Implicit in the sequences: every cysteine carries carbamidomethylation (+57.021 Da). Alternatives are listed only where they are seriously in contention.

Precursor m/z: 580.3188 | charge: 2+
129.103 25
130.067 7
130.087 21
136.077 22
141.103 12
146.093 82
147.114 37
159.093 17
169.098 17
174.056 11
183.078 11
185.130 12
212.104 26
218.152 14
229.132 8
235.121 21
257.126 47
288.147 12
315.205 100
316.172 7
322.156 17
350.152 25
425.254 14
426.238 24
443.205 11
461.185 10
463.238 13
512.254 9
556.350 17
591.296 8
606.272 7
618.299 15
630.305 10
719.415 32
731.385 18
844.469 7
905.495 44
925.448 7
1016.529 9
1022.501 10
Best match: IAMILSGAGGNR, 0.90
Mods: none | Monoisotopic mass: 1158.6179 Da | Intensity explained: 7% | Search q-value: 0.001 | From protein: Transmembrane BAX inhibitor motif-containing protein 5 (693078, Q2F5I3) | Residues: 318-329 | Taxon: Bombyx mori | Observed mass: 1158.623 Da
Labelled peaks:
y(8): 731.39
y(7): 618.30
b(2): 185.13
b(3): 316.17
y(9): 844.47

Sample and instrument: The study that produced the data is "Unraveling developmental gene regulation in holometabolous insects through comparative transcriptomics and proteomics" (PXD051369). The biological material was derived from Bombyx mori. Experimental condition: material: whole animal; time: egg, freshly laid (white); stage: egg. Peptides were produced with trypsin as the protease. Fragmentation was carried out by HCD, with Orbitrap Exploris 480 as the instrument.